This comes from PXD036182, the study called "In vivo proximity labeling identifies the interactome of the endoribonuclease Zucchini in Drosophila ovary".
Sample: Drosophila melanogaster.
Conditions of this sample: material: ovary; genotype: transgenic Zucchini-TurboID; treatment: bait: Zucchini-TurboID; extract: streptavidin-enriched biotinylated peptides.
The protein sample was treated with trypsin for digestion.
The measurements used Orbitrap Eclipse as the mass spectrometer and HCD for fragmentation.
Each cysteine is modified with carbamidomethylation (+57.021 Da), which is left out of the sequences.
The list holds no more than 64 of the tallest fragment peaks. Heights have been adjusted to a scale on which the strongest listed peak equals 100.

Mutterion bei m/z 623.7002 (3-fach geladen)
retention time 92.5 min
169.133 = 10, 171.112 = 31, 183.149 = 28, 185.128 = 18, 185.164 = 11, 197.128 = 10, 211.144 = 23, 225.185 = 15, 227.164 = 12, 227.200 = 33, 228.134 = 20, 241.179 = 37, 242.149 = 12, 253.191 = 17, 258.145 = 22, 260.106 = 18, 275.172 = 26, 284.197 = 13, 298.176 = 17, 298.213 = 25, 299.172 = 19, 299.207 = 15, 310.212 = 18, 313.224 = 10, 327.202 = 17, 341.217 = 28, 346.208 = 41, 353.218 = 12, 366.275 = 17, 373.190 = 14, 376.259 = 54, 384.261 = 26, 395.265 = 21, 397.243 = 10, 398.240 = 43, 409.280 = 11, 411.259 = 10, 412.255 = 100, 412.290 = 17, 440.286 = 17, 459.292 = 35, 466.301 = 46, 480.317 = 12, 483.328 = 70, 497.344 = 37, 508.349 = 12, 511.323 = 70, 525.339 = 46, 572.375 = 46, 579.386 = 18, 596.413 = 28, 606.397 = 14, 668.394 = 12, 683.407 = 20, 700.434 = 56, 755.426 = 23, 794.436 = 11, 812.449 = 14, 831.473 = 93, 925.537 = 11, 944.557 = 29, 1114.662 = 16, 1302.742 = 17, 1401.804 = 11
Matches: {"GISPIVTSGLIMQLLAGAK": "high, 99%"}
Molecular formula: C84H149N21O24S
Calculated mass: 1868.0805 Da
Matched intensity: 38%
Cleavages seen: 14 of 18
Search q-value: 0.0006
Neutral mass: 1868.079 Da
Cleavage: one end was not made by the enzyme
Order taken from the database: G1-I2, P4-I5, G17-K19
Labelled peaks: 171.112 = b2; 242.149 = internal LAG; 258.145 = b3; 275.172 = y3; 284.197 = internal GLI; 298.176 = internal ISP; 298.213 = internal LLA; 310.212 = internal PIV; 346.208 = y4; 373.190 = internal IMQ; 397.243 = internal SPIV; 411.259 = internal ISPI; 459.292 = y5; 572.375 = y6; 668.394 = b7; 683.407 = y7-NH3; 700.434 = y7; 755.426 = b8; 794.436 = b9-H2O; 812.449 = b9; 831.473 = y8; 925.537 = b10; 944.557 = y9; 1114.662 = y11; 1302.742 = y13; 1401.804 = y14